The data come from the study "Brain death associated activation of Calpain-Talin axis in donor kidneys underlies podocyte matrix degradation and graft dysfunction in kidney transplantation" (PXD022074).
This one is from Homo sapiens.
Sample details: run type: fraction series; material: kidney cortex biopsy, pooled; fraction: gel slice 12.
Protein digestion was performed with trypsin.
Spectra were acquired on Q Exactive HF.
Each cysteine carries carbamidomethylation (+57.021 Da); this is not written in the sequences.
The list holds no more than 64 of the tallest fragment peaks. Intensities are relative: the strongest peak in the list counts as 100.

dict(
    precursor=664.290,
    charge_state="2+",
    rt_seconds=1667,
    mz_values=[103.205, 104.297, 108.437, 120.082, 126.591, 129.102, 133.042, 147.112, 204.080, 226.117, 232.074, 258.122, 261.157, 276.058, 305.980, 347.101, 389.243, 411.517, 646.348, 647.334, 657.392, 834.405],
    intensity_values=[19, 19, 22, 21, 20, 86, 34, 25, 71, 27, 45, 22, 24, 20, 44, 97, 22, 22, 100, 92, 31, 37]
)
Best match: CADFGMAADKNK (0.99)
Mods: only the fixed ones | Elemental formula: C54H86N16O19S2 | Backbone bonds with an ion: 7 of 11 | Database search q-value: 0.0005 | Source protein: Propionyl-CoA carboxylase beta chain, mitochondrial (PCCB, P05166) | Position in protein: 90-101 | Protein's organism: Homo sapiens | Order taken from the database: C1-A2, G5-M6, A7-D9
Interpreted peaks: 120.08 (immonium F), 129.10 (y1-H2O), 133.04 (a1), 147.11 (y1), 204.08 (a2), 232.07 (b2), 261.16 (y2), 347.10 (b3), 389.24 (y3), 646.35 (y6), 834.41 (y8)